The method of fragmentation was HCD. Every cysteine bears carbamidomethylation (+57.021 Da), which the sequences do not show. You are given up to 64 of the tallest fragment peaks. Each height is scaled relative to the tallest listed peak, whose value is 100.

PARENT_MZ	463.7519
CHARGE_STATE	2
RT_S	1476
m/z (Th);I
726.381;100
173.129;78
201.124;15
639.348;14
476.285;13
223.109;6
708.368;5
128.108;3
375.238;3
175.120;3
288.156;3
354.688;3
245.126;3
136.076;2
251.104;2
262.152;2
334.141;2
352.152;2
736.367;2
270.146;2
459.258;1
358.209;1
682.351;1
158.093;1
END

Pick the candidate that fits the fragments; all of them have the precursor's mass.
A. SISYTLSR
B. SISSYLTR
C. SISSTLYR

SISYTLSR, option A. Match counts for b and y ions: 8 for A, 5 for B and 5 for C.

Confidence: very strong
Peaks accounted for:
175.120,y1
262.152,y2
375.238,y3
476.285,y4
639.348,y5
726.381,y6
201.124,b2
288.156,b3
158.093,y1-NH3
245.126,y2-NH3
358.209,y3-NH3
459.258,y4-NH3
708.368,y6-H2O
354.688,y6-H2O²⁺
270.146,b3-H2O
173.129,a2
223.109,internal-SY-CO
251.104,internal-SY
334.141,internal-SYT-H2O
352.152,internal-SYT
136.076,Y immonium